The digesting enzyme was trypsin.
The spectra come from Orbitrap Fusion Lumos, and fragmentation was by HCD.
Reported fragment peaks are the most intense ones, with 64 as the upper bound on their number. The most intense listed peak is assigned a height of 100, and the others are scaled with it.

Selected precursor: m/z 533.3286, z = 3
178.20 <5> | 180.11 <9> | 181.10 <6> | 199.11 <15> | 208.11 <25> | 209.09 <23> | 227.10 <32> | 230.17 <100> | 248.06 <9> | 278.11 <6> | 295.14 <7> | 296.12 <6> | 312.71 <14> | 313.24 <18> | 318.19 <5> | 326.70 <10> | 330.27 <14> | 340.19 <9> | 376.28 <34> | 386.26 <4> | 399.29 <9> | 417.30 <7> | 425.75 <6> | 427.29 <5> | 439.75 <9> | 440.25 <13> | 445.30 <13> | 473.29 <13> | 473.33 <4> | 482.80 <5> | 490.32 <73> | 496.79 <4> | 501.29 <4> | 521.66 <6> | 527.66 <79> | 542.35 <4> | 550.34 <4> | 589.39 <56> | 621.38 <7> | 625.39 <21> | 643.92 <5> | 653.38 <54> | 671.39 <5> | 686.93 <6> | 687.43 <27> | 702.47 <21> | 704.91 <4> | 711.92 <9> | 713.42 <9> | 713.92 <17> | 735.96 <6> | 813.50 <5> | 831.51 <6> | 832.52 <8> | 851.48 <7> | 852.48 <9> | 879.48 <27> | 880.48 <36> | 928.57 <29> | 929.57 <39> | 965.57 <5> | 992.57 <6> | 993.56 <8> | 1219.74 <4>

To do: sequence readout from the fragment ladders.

The neutral mass of the precursor (m/z 533.3286, 3+) is 1596.964 Da.

Reading from the C-terminal end, the y series starts at water plus a proton (19.018):
y1 376.28: +357.26 = K(+229.16)
y2 490.32: +114.04 = N
y3 589.39: +99.07 = V
y4 702.47: +113.08 = L/I
y5 831.51: +129.04 = E
y6 928.57: +97.06 = P
From the final y ion to the full peptide (MH+): 669.40 = a stretch of undetermined residues

Partial sequence: [gap 669.40]PELVNK[+229.1629]. L stands for leucine or isoleucine, which have the same mass.

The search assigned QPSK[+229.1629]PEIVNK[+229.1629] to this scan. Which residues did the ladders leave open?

669.40: QPSK[+229.1629], 669.401 by calculation
Its calculated mass is 1596.960 Da, and the precursor gives 1596.964.

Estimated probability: 99%
Labelled peaks: 376.28 -> y1, 490.32 -> y2, 589.39 -> y3, 702.47 -> y4, 831.51 -> y5, 928.57 -> y6, 686.93 -> y8(2+), 473.29 -> y2-NH3, 813.50 -> y5-H2O, 208.11 -> b2-H2O, 209.09 -> b2-NH3, 295.14 -> b3-H2O, 296.12 -> b3-NH3, 653.38 -> b4-NH3, 326.70 -> b4-H2O(2+), 879.48 -> b6-NH3, 439.75 -> b6-H2O(2+), 992.57 -> b7-NH3, 199.11 -> internal PE-CO, 227.10 -> internal PE, 340.19 -> internal PEI, 417.30 -> internal SK[+229.1629]-CO, 427.29 -> internal SK[+229.1629]-H2O, 445.30 -> internal SK[+229.1629], 542.35 -> internal PSK[+229.1629], 671.39 -> internal SK[+229.1629]PE, 230.17 -> cleaved tag